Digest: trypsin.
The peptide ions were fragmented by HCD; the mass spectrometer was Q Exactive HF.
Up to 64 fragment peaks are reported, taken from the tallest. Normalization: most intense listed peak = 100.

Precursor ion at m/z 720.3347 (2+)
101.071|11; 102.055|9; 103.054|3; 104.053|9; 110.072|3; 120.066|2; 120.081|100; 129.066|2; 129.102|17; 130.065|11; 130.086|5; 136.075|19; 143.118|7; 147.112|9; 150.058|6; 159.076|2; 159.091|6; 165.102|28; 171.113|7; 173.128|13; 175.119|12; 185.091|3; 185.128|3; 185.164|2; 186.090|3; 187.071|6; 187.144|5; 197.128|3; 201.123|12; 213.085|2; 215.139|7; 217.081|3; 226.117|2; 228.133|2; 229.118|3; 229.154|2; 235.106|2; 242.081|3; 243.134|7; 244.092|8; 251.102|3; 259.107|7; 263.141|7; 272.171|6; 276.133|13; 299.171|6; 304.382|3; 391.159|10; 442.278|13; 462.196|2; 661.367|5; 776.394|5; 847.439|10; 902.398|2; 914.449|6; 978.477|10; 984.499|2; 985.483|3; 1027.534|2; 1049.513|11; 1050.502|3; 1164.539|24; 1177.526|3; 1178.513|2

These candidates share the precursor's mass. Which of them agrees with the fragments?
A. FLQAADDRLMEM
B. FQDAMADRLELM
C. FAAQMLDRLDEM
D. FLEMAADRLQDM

Option B. Matched b and y ions: 1 for A, 11 for B, 1 for C and 1 for D.

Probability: 99%
Fragment ions:
imm. Q 101.07
imm. E 102.06
imm. M 104.05
imm. F 120.08
y1 150.06
internal DA-CO 159.08
internal DA 187.07
internal LE-CO 215.14
internal LE 243.13
internal QD 244.09
b2-NH3 259.11
y2 263.14
b2 276.13
b3 391.16
b4 462.20
y5 661.37
y6 776.39
y8 978.48
y9 1049.51
y10 1164.54
b10 1177.53